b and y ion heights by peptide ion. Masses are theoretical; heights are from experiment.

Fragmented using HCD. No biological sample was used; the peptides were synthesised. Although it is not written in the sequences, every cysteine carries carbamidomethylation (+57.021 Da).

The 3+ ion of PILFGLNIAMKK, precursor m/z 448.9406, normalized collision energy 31
147.113 17 y1
211.144 40 b2
239.146 2 y4++
275.208 30 y2
295.688 4 y5++
324.228 25 b3
352.710 4 y6++
406.248 31 y3
409.252 1 y7++
437.763 7 y8++
471.297 9 b4
477.285 100 y4
511.297 17 y9++
528.318 51 b5
567.839 11 y10++
590.369 34 y5
641.402 19 b6
704.412 34 y6
755.445 17 b7
817.496 5 y7
874.518 35 y8
1021.586 19 y9

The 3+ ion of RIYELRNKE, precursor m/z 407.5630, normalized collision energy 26
217.132 2 b3++
270.192 14 b2
273.653 18 y4++
281.653 5 b4++
330.195 31 y5++
394.717 2 y6++
433.256 45 b3
476.248 2 y7++
532.790 5 y8++
546.299 60 y4
562.298 100 b4
659.383 9 y5
675.382 24 b5
788.426 2 y6
951.489 1 y7

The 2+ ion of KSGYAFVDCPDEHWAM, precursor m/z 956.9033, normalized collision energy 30
150.058 3 y1
216.134 9 b2
221.095 5 y2
273.156 5 b3
407.175 12 y3
436.219 15 b4
507.256 23 b5
544.234 25 y4
620.769 4 b11++
654.325 23 b6
673.276 12 y5
685.290 3 b12++
753.393 28 b7
753.820 100 b13++
846.859 49 b14++
868.420 44 b8
882.378 55 b15++
885.356 24 y7
1028.451 18 b9
1045.387 24 y8
1160.414 17 y9
1240.530 18 b11
1259.482 12 y10
1369.573 32 b12
1406.550 7 y11
1477.588 3 y12
1506.632 7 b13

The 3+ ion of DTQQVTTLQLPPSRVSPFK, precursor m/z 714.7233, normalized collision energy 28
147.113 8 y1
217.082 10 b2
345.140 8 b3
391.234 6 y3
473.199 22 b4
507.790 42 y9++
564.332 9 y10++
572.267 13 b5
628.362 12 y11++
684.904 18 y12++
735.427 21 y13++
785.951 100 y14++
835.485 59 y15++
876.468 9 b16++
899.515 51 y16++
917.520 6 y8
963.544 12 y17++
998.529 1 b18++
1014.573 65 y9
1127.657 10 y10
1255.716 4 y11

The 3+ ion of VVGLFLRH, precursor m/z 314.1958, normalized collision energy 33
156.077 100 y1
286.669 13 y4++
312.178 18 y2
425.262 49 y3
572.330 80 y4
685.414 6 y5
742.436 38 y6

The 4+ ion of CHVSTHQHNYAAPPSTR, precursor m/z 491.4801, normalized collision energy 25
230.629 4 y4++
279.156 96 y5++
298.097 7 b2
314.674 3 y6++
363.199 5 y3
367.826 7 b9+++
397.165 5 b3
422.181 48 b10+++
445.860 42 b11+++
460.251 77 y4
469.539 12 b12+++
494.214 4 b8++
551.236 24 b9++
557.304 71 y5
628.341 16 y6
632.767 37 b10++
668.286 77 b11++
699.378 6 y7
703.805 100 b12++

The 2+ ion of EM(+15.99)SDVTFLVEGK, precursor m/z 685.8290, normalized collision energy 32
147.113 9 y1
204.134 55 y2
277.085 22 b2
333.177 66 y3
364.117 2 b3
432.245 58 y4
479.144 4 b4
545.329 42 y5
578.213 2 b5
621.308 2 y11++
692.398 47 y6
793.445 100 y7
826.329 2 b7
892.514 30 y8
1007.541 20 y9
1094.573 52 y10

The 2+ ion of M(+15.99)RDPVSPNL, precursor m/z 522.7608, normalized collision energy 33
132.102 7 y1
246.145 17 y2
304.144 3 b2
343.198 61 y3
351.666 5 b6++
400.192 5 b7++
419.171 17 b3
430.230 17 y4
516.224 6 b4
615.292 55 b5
702.324 100 b6
913.420 13 b8

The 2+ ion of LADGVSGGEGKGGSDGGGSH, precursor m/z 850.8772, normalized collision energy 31
156.077 97 y1
185.128 19 b2
243.109 24 y2
300.130 8 y3
357.177 46 b4
414.173 64 y5
456.245 24 b5
458.199 3 y11++
522.721 1 y12++
529.200 11 y6
543.277 8 b6
551.231 4 y13++
579.742 16 y14++
600.299 4 b7
616.232 11 y7
623.258 73 y15++
657.320 3 b8
672.805 14 b16++
673.254 23 y8
701.303 83 y17++
730.275 71 y9
758.817 70 y18++
786.363 9 b9
794.335 31 y19++
843.384 3 b10
858.370 14 y10
915.391 47 y11
971.479 7 b11
1028.501 5 b12
1044.434 9 y12
1085.522 3 b13
1101.456 19 y13
1158.477 47 y14
1172.554 2 b14
1245.509 100 y15
1287.581 15 b15
1344.578 7 y16
1401.599 8 y17
1458.646 3 b18
1516.626 5 y18
1545.678 9 b19

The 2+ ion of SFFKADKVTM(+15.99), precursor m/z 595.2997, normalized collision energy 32
166.053 46 y1
235.108 80 b2
267.101 72 y2
366.169 8 y3
382.176 9 b3
404.715 30 y7++
462.253 6 b8++
478.250 46 y8++
494.264 15 y4
512.777 5 b9++
551.784 15 y9++
581.308 14 b5
609.291 25 y5
680.328 100 y6
696.335 16 b6
808.423 56 y7
824.430 14 b7
923.499 25 b8
955.492 47 y8
1024.546 11 b9

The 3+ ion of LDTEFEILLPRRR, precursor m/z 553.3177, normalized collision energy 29
175.119 42 y1
229.118 60 b2
292.691 3 y4++
330.166 13 b3
331.220 2 y2
349.233 9 y5++
405.775 7 y6++
459.209 3 b4
462.317 21 y7++
526.838 38 y8++
600.372 100 y9++
664.366 1 b11++
664.893 41 y10++
715.417 86 y11++
772.931 44 y12++

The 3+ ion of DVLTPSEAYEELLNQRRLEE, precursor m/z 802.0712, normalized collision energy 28
215.103 27 b2
328.187 18 b3
429.234 16 b4
796.407 14 y12++
831.926 4 y13++
896.447 3 y14++
939.963 7 y15++
988.490 100 y16++
1039.013 32 y17++
1095.556 22 y18++

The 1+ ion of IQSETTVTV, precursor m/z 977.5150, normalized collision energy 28
219.134 17 y2
242.150 100 b2
318.202 7 y3
329.182 36 b3
458.225 33 b4
520.298 10 y5
559.272 30 b5
660.320 32 b6
759.388 39 b7
860.436 16 b8